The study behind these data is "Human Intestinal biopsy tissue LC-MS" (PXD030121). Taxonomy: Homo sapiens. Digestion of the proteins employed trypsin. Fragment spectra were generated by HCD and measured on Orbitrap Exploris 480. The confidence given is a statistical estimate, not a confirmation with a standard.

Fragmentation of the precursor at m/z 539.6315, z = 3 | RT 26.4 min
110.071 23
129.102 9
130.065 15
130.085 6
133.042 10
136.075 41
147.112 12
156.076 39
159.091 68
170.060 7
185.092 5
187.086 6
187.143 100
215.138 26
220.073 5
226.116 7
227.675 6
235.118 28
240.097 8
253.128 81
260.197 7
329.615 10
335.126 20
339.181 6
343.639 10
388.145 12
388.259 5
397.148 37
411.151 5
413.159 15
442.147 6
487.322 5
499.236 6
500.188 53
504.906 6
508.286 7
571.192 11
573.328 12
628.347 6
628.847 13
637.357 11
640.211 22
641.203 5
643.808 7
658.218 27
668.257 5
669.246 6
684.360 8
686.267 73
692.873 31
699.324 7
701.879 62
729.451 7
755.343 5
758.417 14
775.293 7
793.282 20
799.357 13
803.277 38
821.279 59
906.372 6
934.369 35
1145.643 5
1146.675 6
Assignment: TLEQSNSKLEVQIK
Conf.: 99%
Mods: none; Monoisotopic mass: 1615.8781 Da; Mass error: -3.4 ppm; Intensity explained: 27%; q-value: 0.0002; Taxon: Homo sapiens
Fragment assignments: 129.102 [y1-H2O] | 130.085 [y1-NH3] | 147.112 [y1] | 187.143 [a2] | 215.138 [b2] | 260.197 [y2] | 388.259 [y3] | 487.322 [y4] | 573.328 [y10^2] | 628.347 [y11-H2O^2] | 628.847 [y11-NH3^2] | 637.357 [y11^2] | 692.873 [y12-H2O^2] | 701.879 [y12^2] | 729.451 [y6] | 758.417 [y13^2] | 1145.643 [y10]